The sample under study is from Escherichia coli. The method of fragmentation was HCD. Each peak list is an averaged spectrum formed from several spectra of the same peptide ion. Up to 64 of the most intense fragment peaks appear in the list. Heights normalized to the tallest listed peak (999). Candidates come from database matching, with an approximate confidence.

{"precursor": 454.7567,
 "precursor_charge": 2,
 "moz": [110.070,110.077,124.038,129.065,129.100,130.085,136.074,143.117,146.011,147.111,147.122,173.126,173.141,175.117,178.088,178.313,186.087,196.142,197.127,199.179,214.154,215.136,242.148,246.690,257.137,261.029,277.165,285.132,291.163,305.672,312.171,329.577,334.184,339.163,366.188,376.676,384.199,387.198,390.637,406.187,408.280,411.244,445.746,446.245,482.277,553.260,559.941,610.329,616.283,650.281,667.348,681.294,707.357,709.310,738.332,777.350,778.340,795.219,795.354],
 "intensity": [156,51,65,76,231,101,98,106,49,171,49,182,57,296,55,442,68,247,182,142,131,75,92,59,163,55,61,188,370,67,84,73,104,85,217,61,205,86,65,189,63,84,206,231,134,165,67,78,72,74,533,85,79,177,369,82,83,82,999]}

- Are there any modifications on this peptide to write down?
  No, nothing to report.

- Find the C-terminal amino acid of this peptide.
  Arginine (R).

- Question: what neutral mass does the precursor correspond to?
  907.499 Da, calculated as (m/z − 1.00728) × 2.

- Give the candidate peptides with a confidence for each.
  QIGGAAVHR
Reliability: 99%

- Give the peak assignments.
  - 110.070: immonium H
- 175.117: y1+
- 186.087: internal-GGA
- 214.154: a2+
- 242.148: b2+
- 277.165: y5++
- 305.672: y6++
- 312.171: y2+
- 334.184: y7++
- 339.163: b4-NH3+
- 411.244: y3+
- 445.746: p-H2O++
- 446.245: p-NH3++
- 482.277: y4+
- 610.329: y6+
- 667.348: y7+

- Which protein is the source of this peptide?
  UDP-N-acetylenolpyruvoylglucosamine reductase (murB, P08373), residues 278 to 286.